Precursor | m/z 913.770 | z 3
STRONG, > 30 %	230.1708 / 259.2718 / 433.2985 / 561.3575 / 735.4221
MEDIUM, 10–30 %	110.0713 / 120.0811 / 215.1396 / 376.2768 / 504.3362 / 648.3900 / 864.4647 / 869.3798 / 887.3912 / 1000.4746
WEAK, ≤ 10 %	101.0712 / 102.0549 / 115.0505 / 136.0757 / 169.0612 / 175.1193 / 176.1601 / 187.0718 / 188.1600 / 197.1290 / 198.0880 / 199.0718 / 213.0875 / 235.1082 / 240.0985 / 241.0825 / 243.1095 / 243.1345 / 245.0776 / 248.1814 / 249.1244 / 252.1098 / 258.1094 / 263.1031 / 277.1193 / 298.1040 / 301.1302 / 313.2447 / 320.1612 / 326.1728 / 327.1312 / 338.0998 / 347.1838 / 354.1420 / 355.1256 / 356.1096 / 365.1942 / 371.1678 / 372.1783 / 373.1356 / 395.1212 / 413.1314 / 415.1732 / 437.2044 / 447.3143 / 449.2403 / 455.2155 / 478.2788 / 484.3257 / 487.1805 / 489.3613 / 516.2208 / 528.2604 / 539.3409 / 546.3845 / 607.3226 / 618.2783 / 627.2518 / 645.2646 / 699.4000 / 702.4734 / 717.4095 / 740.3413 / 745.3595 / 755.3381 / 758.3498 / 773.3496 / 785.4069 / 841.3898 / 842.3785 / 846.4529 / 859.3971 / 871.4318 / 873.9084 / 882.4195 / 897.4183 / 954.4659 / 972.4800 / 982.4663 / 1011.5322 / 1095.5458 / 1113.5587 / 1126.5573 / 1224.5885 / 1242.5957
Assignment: EIETYHNLLEGGQEDFESSGAGK(tmt)
ID confidence: 99%
Modified residues: a TMT 6/10/11-plex tag on K23
Calculated mass: 2738.2874 Da
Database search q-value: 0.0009
Organism: Homo sapiens
Residues the ladder does not order: E1-I2, T4-H6, G11-E14
Interpreted peaks: y2 433.2985; y6 735.4221; y4 561.3575; intact tag 230.1708; y5 648.3900; y1 376.2768; a2 215.1396; immonium F 120.0811; b7 887.3912; y3 504.3362; b8 1000.4746; y7 864.4647; b7-H2O 869.3798; immonium H 110.0713; b8-H2O 982.4663; internal-HN 252.1098; internal-DF-CO 235.1082; immonium Y 136.0757; b6 773.3496; internal-GGQ 243.1095; y8 1011.5322; a1 102.0549; y7-H2O 846.4529; b4-H2O 455.2155; b9 1113.5587; b9-H2O 1095.5458; b10 1242.5957; b6-H2O 755.3381; b2 243.1345; a8 972.4800; internal-HNL 365.1942; internal-QED-H2O 355.1256; y9 1126.5573; immonium Q 101.0712; internal-YHN 415.1732; a7 859.3971; internal-FE 277.1193; internal-EG-H2O 169.0612; internal-YH 301.1302; internal-QE-H2O 240.0985; internal-GG 115.0505; internal-ED 245.0776; b10-H2O 1224.5885; internal-QE 258.1094; internal-HNLL 478.2788; internal-TYHN 516.2208; b5-H2O 618.2783; internal-FE-CO 249.1244; internal-DF 263.1031; y6-H2O 717.4095; internal-EG 187.0718; internal-QED 373.1356; b3 372.1783; internal-YHNL 528.2604

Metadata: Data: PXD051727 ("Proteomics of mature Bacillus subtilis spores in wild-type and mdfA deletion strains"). This sample is of Bacillus subtilis PY79 origin. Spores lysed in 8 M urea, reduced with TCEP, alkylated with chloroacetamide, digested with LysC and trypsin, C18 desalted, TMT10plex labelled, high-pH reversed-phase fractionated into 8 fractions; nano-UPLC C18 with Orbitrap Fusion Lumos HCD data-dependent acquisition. Conditions of this sample: strain: PY79; material: mature spores; extract: high pH reversed-phase peptide fraction; fraction: 1. The proteins had been digested by trypsin.